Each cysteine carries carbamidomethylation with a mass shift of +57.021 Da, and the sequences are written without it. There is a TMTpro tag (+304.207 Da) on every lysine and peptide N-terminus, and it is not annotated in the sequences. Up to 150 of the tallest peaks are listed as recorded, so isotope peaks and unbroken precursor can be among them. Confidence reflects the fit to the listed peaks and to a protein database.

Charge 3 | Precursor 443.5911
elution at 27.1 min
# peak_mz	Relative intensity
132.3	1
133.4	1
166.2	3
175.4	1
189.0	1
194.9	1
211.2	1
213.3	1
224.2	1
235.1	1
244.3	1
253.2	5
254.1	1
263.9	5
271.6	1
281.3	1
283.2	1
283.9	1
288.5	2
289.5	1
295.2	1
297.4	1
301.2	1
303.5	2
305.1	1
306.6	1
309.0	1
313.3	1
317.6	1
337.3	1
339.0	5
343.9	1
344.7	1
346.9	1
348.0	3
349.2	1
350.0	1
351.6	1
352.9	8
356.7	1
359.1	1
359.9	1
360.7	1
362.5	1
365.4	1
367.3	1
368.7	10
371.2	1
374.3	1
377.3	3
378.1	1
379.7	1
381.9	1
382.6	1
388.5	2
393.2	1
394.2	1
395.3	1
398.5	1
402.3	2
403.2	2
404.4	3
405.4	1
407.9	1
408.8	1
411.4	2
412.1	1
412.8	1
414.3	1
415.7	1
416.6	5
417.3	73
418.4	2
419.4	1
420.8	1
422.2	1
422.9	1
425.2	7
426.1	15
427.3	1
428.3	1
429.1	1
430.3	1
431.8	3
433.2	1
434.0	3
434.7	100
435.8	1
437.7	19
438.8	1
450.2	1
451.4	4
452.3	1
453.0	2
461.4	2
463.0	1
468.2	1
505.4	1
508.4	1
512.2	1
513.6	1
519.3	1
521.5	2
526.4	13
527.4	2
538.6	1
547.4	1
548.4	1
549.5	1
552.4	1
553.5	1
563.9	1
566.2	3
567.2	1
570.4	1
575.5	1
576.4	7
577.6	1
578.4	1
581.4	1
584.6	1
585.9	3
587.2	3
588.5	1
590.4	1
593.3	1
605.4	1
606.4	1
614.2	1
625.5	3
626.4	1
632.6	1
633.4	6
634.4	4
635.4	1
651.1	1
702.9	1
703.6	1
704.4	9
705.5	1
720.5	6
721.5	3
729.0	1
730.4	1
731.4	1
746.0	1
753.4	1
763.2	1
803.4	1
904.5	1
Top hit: VGDQVTHIR
Confidence: very strong, 99%
Other contenders: none
Modifications: only the fixed ones
Molecular formula: C51[13C]7H98N16[15N]2O17
Theoretical neutral mass: 1327.7533 Da
Precursor mass error: -1.4 ppm
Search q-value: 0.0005
Protein: Tyrosine-protein phosphatase non-receptor type 6 (PTPN6, P29350)
Protein's organism: Homo sapiens
Neutral mass: 1327.751 Da
Stretches of unproven order: H7-R9
Explained peaks: y4(2+) = 263.9, b4(2+) = 352.9, y6(2+) = 377.3, b1 = 404.4, b1 iso1 = 405.4, y3 = 425.2, y7-H2O(2+) = 426.1, y7(2+) = 434.7, prec-H2O(3+) = 437.7, y4 = 526.4, y4 iso1 = 527.4, b3 = 576.4, y5 = 625.5, y5 iso1 = 626.4, b4 = 704.4, b4 iso1 = 705.5

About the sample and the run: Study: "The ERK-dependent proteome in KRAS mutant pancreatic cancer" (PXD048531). Species of origin: Homo sapiens. The sample: material: cultured cells; health: pancreatic ductal adenocarcinoma (KRAS mutant); extract: total peptides (global proteome); multiplexed conditions: SCH772984 1 uM vs vehicle (DMSO), 1 h and 24 h; fraction: 15. The proteins had been digested by trypsin. Which instrument and fragmentation? Orbitrap Fusion Lumos and CID. Fragment tolerance: 0.5 m/z.